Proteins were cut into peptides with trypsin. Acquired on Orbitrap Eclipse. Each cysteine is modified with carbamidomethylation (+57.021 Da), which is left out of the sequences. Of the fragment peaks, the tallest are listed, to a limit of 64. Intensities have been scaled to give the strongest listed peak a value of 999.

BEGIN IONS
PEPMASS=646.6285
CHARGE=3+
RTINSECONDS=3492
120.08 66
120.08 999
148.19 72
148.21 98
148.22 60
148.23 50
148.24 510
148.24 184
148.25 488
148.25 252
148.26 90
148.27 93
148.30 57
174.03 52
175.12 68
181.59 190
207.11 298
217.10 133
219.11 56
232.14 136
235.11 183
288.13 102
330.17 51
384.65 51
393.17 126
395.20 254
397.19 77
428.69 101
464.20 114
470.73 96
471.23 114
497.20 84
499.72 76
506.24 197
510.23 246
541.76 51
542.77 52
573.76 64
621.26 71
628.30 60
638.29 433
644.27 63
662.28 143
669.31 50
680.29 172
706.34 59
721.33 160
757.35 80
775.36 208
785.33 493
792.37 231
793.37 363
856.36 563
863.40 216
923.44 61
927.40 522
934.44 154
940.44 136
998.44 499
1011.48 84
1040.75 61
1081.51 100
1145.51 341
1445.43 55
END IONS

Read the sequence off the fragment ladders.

The neutral mass is 1936.864 Da for the 3+ precursor at m/z 646.6285.

Start at 19.018 (water plus a proton) and follow the y series from the C-terminus:
y1 175.12: +156.10 = R
y2 232.14: +57.02 = G
y3 395.20: +163.06 = Y
y4 510.23: +115.03 = D
y5 638.29: +128.06 = Q
y6 785.33: +147.04 = M(+15.99)
y7 856.36: +71.03 = A
y8 927.40: +71.04 = A
y9 998.44: +71.04 = A
y10 1145.51: +147.07 = F
Beyond the last y ion, up to the whole peptide (MH+): 792.36 = an unread stretch

b ions, from the N-terminus, starting at a proton (1.007):
b2 235.11: +234.10 = a gap consistent with A + Y, or F + S, or H + P
b? 680.29: +445.18 = an unread stretch
b? 793.37: +113.08 = L/I
b? 940.44: +147.07 = F
b? 1011.48: +71.04 = A

Combined: {234.10}{445.18}LFAAAM[Oxidation]QDYGR. These steps give only the mass of each gap. I and L are not distinguished.

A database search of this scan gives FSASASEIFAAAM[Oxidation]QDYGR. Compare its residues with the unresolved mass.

234.10 = FS (calculated 234.100)
445.18 = ASASE (calculated 445.181)
Calculated mass 1936.863 Da; observed 1936.864 Da.

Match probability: 99%
What each peak is: 120.08 [imm. F], 856.36 [y7], 927.40 [y8], 998.44 [y9], 785.33 [y6], 638.29 [y5], 793.37 [b8], 1145.51 [y10], 207.11 [a2], 395.20 [y3], 510.23 [y4], 792.37 [y7-CH4SO], 863.40 [y8-CH4SO], 775.36 [b8-H2O], 235.11 [b2], 680.29 [b7], 721.33 [y6-CH4SO], 934.44 [y9-CH4SO], 662.28 [b7-H2O], 232.14 [y2], 940.44 [b9], 217.10 [b2-H2O], 393.17 [y6^2], 464.20 [y8^2], 288.13 [b3-H2O], 428.69 [y7^2], 1081.51 [y10-CH4SO], 1011.48 [b10], 499.72 [y9^2], 621.26 [y5-NH3], 175.12 [y1], 219.11 [internal-FA], 384.65 [y6-NH3^2], 330.17 [internal-SEI]